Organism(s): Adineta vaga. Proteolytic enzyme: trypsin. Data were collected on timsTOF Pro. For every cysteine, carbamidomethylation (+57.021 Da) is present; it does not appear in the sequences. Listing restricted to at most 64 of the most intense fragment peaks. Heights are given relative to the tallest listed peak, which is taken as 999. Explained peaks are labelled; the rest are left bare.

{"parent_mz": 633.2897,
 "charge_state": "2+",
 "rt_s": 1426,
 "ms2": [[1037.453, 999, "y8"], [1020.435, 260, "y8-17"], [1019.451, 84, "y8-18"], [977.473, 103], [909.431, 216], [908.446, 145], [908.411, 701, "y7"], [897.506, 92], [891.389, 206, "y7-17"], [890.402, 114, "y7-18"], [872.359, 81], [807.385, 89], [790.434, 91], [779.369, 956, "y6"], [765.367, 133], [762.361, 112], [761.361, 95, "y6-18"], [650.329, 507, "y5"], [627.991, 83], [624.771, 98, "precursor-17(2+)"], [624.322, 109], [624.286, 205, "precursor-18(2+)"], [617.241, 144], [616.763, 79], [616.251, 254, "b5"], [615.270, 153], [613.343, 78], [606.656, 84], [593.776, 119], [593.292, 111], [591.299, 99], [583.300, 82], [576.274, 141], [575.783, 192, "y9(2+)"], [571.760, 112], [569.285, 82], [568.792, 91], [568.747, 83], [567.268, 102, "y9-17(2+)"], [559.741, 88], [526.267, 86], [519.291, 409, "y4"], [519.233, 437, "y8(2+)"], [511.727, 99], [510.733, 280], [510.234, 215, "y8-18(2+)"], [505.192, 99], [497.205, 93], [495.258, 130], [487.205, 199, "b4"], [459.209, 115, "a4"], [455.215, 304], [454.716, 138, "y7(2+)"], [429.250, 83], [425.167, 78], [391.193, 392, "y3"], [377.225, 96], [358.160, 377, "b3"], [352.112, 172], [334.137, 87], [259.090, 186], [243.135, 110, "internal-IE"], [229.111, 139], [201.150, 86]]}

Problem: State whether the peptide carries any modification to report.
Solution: No modifications to list.

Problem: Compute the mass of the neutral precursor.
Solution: Applying (m/z − 1.00728) × 2 yields 1264.565 Da.

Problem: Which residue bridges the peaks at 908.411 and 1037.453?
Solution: Observed difference: 129.042. Matching residue: glutamate (E). Residue mass: 129.043.

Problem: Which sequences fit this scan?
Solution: DIEEEMKSER
Conf.: firm, 99%

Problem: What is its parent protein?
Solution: Paramyosin (XAT740_LOCUS16153, A0A814L4G3, Adineta ricciae), residues 12 to 21.